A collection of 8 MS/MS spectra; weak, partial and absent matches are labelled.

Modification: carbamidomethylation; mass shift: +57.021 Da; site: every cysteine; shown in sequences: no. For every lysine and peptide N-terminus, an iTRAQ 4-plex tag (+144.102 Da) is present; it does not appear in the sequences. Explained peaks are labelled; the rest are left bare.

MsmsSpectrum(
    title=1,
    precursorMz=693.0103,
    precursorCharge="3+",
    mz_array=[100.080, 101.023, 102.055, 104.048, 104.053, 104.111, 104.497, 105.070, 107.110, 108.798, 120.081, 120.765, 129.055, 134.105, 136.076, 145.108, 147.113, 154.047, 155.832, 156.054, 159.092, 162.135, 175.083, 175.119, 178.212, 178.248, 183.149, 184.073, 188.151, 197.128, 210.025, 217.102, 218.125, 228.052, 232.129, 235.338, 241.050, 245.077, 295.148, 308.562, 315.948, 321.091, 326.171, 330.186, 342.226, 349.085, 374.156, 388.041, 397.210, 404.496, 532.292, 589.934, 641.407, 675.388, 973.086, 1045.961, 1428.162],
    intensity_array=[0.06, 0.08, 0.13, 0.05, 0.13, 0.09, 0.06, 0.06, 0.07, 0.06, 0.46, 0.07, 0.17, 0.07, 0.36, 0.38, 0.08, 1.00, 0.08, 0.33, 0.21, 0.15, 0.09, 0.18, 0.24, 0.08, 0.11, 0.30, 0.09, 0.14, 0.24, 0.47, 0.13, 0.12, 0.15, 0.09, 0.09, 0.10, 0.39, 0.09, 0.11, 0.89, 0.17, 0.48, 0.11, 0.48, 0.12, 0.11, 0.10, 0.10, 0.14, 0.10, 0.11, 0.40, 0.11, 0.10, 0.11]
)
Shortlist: no peptide assigned

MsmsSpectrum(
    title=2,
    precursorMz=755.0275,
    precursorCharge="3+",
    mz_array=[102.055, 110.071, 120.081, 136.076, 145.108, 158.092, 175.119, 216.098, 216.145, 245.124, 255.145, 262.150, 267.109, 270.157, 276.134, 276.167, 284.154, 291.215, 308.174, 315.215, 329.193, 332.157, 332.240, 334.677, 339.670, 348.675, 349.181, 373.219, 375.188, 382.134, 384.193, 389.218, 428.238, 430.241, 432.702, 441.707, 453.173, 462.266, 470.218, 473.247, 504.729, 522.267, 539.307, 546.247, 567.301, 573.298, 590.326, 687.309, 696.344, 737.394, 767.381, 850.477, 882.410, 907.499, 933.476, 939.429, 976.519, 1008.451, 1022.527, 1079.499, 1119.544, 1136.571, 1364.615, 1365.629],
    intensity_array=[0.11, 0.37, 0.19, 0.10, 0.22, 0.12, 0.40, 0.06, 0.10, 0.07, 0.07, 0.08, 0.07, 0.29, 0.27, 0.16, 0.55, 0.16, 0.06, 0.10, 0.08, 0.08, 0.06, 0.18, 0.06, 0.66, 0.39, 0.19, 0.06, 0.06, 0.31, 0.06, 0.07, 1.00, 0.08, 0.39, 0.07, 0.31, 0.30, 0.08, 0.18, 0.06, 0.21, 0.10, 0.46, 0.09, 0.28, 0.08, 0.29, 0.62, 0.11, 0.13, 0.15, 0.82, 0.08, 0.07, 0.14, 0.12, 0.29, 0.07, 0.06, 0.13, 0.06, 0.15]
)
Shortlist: unassigned

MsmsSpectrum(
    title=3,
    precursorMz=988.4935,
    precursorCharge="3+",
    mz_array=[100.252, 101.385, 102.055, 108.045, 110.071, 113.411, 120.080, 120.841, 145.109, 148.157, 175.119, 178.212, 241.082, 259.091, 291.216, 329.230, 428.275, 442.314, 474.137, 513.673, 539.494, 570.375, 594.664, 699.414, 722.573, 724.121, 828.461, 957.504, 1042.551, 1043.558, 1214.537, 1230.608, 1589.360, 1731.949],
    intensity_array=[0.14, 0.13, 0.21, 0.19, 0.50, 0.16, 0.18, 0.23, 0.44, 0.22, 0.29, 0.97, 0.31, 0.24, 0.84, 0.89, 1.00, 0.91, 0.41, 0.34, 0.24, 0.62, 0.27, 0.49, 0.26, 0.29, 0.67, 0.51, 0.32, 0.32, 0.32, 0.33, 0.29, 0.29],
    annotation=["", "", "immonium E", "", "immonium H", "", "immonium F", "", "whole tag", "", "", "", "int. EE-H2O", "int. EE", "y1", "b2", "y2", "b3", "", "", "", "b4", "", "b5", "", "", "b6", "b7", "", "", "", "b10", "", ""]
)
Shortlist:
  ALIQEEESEGLEACQEDFSLLHK: highly likely
Mods: only the fixed ones | Calculated mass: 2962.4474 Da | Explained intensity: 59% | Backbone bonds with an ion: 9 of 22 | Residues the ladder does not order: A1-L2, S8-G10, L11-L21

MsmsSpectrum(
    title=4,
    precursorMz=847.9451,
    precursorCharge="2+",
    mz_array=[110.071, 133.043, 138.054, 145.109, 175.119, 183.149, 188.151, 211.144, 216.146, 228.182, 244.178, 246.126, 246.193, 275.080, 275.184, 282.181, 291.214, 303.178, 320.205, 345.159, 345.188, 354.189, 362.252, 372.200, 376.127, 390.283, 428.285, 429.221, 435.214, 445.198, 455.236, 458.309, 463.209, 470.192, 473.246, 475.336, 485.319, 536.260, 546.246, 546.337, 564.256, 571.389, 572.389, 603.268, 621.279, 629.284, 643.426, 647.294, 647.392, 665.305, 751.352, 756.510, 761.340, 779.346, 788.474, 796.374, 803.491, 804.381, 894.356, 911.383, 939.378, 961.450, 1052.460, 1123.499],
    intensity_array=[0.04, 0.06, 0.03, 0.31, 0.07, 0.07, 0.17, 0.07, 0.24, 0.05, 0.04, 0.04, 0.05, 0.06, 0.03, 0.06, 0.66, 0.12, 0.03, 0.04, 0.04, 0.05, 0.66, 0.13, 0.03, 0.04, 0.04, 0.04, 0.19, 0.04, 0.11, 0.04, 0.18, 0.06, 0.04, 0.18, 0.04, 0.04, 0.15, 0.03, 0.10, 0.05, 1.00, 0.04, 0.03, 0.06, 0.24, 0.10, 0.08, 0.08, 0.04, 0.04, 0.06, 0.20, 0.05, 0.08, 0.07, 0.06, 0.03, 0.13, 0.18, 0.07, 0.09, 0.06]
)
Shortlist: not identified

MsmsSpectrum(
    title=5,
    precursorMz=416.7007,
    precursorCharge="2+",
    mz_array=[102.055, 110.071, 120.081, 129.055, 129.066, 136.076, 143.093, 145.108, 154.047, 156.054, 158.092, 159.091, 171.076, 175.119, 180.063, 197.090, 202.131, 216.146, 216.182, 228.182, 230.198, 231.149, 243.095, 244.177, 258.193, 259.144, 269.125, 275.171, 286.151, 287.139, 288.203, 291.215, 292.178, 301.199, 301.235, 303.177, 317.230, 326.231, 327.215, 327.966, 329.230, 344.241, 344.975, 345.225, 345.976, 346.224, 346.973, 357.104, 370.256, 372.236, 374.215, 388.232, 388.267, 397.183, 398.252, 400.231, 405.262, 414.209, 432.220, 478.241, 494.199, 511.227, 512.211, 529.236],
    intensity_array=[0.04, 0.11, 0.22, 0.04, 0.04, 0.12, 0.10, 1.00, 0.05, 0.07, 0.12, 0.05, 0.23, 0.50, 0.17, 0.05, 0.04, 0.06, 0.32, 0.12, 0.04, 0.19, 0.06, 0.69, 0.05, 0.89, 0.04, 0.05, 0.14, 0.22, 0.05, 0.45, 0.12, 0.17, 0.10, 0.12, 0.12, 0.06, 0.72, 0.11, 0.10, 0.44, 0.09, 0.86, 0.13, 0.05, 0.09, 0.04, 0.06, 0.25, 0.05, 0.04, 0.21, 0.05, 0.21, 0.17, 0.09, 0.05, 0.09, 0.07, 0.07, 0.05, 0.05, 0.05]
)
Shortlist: none found

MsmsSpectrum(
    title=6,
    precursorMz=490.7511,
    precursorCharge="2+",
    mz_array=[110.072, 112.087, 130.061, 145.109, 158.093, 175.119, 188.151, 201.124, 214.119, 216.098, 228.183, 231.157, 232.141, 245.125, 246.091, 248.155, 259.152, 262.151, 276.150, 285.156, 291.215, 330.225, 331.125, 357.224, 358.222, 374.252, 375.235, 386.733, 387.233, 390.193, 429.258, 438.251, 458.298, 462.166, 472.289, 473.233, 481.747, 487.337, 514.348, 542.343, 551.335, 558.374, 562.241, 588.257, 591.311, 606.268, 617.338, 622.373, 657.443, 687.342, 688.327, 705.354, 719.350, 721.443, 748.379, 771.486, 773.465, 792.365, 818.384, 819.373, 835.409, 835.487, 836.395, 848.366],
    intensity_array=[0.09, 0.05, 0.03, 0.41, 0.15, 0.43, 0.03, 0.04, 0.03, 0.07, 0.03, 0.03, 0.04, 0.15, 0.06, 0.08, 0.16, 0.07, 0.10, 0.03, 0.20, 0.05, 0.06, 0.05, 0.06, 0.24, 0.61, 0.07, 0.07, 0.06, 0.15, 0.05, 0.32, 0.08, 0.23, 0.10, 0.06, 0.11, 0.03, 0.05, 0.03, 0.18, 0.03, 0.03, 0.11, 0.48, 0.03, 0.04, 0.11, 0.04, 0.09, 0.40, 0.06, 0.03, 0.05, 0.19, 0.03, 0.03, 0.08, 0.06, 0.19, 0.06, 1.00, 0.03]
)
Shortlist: unassigned

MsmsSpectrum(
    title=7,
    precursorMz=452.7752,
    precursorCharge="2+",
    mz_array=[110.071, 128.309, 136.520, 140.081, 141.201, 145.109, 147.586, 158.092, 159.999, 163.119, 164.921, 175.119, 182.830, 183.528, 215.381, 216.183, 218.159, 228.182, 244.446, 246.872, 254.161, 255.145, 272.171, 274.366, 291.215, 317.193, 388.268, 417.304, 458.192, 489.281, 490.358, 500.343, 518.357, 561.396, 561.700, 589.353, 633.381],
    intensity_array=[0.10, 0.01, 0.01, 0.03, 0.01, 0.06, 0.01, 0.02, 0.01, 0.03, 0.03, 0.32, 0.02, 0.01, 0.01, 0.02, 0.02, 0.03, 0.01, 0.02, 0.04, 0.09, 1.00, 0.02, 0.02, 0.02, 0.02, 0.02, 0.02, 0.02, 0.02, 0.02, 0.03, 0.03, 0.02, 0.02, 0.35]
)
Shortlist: not identified

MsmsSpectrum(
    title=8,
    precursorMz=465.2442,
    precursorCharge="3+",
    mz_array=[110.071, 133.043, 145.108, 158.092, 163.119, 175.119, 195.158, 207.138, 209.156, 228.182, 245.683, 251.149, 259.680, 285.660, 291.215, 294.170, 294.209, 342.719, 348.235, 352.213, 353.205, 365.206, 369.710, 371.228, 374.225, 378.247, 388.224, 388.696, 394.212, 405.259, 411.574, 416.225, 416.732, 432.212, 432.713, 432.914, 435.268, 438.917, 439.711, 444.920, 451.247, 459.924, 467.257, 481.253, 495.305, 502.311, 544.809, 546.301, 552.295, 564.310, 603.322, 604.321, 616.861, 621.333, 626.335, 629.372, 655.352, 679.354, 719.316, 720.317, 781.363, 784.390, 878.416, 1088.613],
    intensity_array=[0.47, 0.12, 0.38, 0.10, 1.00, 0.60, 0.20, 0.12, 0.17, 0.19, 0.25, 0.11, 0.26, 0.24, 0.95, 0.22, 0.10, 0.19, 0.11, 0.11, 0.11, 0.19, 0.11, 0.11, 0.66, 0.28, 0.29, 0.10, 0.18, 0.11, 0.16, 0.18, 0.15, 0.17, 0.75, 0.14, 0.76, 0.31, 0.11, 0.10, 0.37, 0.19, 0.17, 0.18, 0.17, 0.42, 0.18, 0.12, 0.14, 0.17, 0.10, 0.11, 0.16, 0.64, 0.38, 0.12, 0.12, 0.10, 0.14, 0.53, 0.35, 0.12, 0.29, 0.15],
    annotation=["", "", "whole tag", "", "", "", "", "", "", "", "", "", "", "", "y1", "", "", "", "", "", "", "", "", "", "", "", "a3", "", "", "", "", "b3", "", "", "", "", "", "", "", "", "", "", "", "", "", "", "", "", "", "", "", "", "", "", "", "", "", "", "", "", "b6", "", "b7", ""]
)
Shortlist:
  GVDDSYPPQK: less likely
  GQIMAMSREAR: less likely

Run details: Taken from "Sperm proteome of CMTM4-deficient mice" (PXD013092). Material from Mus musculus was analysed. Recorded for this sample: material: sperm; itraq mix: Cmtm4 knockout and wild type. The peptides result from digestion with trypsin. Data were collected on Q Exactive.